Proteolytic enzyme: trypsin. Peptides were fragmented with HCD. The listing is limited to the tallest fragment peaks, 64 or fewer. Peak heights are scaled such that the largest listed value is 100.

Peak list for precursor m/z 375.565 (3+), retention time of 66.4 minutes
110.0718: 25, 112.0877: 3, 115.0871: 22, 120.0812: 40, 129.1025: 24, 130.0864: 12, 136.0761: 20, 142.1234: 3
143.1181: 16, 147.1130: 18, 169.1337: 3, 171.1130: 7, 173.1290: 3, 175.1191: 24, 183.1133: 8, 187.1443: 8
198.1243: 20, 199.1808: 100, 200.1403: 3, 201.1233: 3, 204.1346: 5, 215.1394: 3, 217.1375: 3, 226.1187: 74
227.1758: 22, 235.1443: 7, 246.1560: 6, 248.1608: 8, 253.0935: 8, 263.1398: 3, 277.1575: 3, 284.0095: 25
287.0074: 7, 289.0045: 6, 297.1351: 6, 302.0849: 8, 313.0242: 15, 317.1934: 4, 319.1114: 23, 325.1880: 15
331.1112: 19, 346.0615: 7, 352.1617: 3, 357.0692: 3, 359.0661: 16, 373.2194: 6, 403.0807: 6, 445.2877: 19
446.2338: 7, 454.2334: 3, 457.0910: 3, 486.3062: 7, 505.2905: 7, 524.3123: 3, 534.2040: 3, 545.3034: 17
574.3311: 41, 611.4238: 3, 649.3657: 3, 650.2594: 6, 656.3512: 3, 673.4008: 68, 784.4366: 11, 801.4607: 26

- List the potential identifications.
  LLPQVEAARK
Confidence: 0.99

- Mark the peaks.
  Imm-R-NH3 at 112.0877; y1-H2O at 129.1025; y1-NH3 at 130.0864; y1 at 147.1130; a2 at 199.1808; b2 at 227.1758; int PQV at 325.1880; y4 at 445.2877; int PQVE at 454.2334; y5 at 574.3311; y6 at 673.4008; y7-NH3 at 784.4366; y7 at 801.4607

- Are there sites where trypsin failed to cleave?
  No cut occurred after R9, so the count is 1.

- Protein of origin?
  Centrosomal AT-AC splicing factor (CENATAC, Q86UT8), residues 37 to 46.

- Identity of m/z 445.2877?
  Peak m/z 445.2877 -> y4: the last 4 residues (AARK), charge 1+.

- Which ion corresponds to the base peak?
  The peak at m/z 199.1808 belongs to a2, i.e. the first 2 residues (LL), charge 1+, minus CO.